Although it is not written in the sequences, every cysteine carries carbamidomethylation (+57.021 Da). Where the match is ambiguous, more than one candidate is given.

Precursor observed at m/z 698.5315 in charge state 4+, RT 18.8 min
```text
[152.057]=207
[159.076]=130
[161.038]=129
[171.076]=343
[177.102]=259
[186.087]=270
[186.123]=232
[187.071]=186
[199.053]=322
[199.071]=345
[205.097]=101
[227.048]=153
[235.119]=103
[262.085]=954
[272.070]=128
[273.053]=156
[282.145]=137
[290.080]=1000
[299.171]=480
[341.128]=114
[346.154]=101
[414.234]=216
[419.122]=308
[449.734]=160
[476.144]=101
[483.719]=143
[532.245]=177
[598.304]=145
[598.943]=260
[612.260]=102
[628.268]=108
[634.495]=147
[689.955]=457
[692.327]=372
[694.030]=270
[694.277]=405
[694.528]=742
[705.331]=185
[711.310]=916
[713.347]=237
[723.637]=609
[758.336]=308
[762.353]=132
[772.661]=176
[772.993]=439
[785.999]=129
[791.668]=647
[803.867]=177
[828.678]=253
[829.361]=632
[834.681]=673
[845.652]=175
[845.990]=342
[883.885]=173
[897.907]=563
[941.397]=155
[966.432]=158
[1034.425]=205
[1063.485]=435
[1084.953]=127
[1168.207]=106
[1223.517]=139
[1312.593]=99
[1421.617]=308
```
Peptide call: CEEGFTGEDCGKPTCPHACHTQGR - very strong
Mods: only the fixed ones
Calculated monoisotopic mass: 2790.1003 Da
Precursor mass error: -1.2 ppm
Intensity explained: 65%
Cleavages seen: 14 of 23
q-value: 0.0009
Observed mass: 2790.097 Da
Peptide ends: one end was not made by the enzyme
Explained peaks:
- 290.080: b2
- 262.085: a2
- 711.310: y12++
- 694.528: prec-NH3++++ isotope
- 834.681: y22+++
- 791.668: y21+++
- 723.637: y19+++
- 689.955: y18+++
- 772.993: y20+++ isotope
- 1063.485: y9
- 694.277: prec-NH3++++
- 419.122: b3
- 1421.617: y12
- 758.336: y6
- 694.030: prec-H2O++++
- 186.087: internal QG
- 177.102: internal GF-CO
- 186.123: internal GK
- 1034.425: y18++
- 187.071: internal EG
- 532.245: y9++
- 803.867: y14++
- 772.661: y20+++
- 883.885: y15++
- 966.432: y8
- 941.397: y16++
- 598.304: y5
- 483.719: y8++
- 1223.517: y10
- 159.076: internal TG
- 272.070: b2-H2O
- 1084.953: y19++
- 235.119: internal PH
- 612.260: y10++
- 346.154: internal CGK
- 476.144: b4
- 205.097: internal GF

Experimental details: Proteolytic enzyme: trypsin. Spectra were acquired by HCD fragmentation.